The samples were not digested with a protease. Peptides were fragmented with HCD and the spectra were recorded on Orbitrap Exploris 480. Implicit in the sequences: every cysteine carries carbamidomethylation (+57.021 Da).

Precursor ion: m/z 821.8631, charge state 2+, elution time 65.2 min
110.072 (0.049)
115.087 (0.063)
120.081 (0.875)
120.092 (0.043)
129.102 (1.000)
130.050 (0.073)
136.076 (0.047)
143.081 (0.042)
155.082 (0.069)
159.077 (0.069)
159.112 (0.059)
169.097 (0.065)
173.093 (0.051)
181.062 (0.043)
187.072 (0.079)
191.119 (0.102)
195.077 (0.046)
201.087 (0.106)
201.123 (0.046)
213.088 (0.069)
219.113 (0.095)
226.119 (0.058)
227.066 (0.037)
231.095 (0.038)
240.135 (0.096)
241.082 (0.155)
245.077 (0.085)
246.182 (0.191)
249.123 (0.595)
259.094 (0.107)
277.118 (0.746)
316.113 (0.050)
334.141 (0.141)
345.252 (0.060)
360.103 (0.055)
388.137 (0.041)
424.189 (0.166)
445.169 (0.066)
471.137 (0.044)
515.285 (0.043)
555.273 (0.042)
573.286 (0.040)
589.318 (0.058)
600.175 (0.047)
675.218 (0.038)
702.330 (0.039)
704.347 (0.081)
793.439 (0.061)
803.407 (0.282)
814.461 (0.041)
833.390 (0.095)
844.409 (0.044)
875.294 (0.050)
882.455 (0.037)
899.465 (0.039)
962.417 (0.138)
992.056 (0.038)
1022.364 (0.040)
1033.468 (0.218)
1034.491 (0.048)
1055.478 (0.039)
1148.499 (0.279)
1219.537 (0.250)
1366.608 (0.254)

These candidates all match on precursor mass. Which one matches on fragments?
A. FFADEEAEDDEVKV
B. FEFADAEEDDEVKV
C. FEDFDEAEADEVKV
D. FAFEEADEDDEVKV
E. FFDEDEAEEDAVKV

Answer: B

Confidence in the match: confident, 99%
Explained peaks: 246.182: y(2); 345.252: y(3); 589.318: y(5); 704.347: y(6); 833.390: y(7); 1033.468: y(9); 1148.499: y(10); 1219.537: y(11); 1366.608: y(12); 277.118: b(2); 424.189: b(3); 249.123: a(2); 159.077: int(AD-CO); 173.093: int(AE-CO); 187.072: int(AD); 191.119: int(FA-CO); 201.087: int(AE); 219.113: int(FA); 227.066: int(ED-H2O); 241.082: int(EE-H2O); 245.077: int(ED); 259.094: int(EE); 316.113: int(DAE); 334.141: int(FAD); 360.103: int(EDD); 120.081: Imm-F